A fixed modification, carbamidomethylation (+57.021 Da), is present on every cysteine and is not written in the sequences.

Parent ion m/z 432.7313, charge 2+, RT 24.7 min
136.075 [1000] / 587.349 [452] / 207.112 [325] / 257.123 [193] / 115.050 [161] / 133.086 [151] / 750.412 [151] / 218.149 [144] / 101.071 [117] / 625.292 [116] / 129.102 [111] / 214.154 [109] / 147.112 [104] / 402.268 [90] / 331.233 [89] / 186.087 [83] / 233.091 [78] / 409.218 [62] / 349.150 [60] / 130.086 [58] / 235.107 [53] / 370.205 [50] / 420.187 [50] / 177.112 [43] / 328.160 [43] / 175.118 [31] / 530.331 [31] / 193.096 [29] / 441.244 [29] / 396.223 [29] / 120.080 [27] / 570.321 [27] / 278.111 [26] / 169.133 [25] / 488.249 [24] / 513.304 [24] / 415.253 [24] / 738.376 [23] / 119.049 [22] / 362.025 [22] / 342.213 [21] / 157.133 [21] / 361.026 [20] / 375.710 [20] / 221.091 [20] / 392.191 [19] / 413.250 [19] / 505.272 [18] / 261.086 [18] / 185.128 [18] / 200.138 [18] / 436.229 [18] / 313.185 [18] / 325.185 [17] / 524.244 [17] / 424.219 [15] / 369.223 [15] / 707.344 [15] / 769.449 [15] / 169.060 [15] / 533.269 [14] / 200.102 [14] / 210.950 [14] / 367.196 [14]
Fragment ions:
imm(Q): 101.071
b1: 115.050
y1-H2O: 129.102
y1-NH3: 130.086
imm(Y): 136.075
y1: 147.112
internal AL-CO: 157.133
internal AL: 185.128
internal GQ: 186.087
internal YG-CO: 193.096
internal QA: 200.102
y2-H2O: 200.138
y2: 218.149
internal YG: 221.091
internal GQA: 257.123
b2: 278.111
internal QAL: 313.185
y3: 331.233
internal YGQ: 349.150
y7-NH3^2: 367.196
internal GQAL: 370.205
y7^2: 375.710
y4: 402.268
internal YGQA: 420.187
prec-NH3^2: 424.219
y5-NH3: 513.304
y5: 530.331
y6-NH3: 570.321
y6: 587.349
y7: 750.412
Possible identities:
- [+43.0058]-AYGQALAK 0.99
Calculated mass: 863.4501 Da
Precursor error: -2.4 ppm
Species: Homo sapiens
Order not shown by the fragments: none

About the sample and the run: Source species: Homo sapiens. Chromosome-centric human proteome profiling (chromosomes 1, 8 and 20) of two hepatocellular carcinoma cell lines, MHCC97H and HCCLM3. Each cell line lysate was digested, fractionated into 24 reversed-phase fractions and analysed in two technical replicates. Sample conditions: run type: fraction series; strain: MHCC97H; material: cells; health: hepatocellular carcinoma; method: Q Exactive, data-dependent LC-MS/MS. Fragmentation by HCD.